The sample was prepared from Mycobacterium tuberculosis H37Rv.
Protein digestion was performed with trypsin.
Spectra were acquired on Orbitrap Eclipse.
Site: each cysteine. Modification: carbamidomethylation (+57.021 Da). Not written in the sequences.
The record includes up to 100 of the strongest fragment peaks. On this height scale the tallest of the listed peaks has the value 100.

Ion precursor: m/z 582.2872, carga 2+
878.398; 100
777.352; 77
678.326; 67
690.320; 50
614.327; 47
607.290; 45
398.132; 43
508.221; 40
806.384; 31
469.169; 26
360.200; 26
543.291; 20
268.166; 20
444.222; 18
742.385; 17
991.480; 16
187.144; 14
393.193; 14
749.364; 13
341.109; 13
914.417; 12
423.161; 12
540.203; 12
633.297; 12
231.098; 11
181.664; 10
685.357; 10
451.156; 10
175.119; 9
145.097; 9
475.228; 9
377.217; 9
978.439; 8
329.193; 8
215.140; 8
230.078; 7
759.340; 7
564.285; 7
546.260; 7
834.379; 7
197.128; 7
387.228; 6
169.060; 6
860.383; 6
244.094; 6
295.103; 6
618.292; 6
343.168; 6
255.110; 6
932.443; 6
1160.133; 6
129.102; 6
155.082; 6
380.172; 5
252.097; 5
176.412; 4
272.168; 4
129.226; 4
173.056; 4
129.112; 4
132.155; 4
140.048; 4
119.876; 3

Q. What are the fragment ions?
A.
| m/z | ion |
|---|---|
| 175.119 | y1 +R |
| 360.200 | y3 +GQ |
| 475.228 | y4 +D |
| 546.260 | y5 +A |
| 633.297 | y6 +S |
| 690.320 | y7 +G |
| 777.352 | y8 +S |
| 878.398 | y9 +T |
| 991.480 | y10 +I |
| 387.228 | b4 |
| 759.340 | y8-H2O |
| 380.172 | y8-H2O^2+ |
| 860.383 | y9-H2O |
| 155.082 | b2-H2O |
| 268.166 | b3-H2O |
| 145.097 | a2 |

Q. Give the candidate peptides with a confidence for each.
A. ATITSGSADGQR
Estimated confidence: 0.99
Probable co-eluting peptide: EGGDGAAVDAM[Oxidation]R (2+), giving b3 244.094, y3 393.193, y4 508.221, y5 607.290, y6 678.326, y7 749.364, y8 806.384, y10 978.439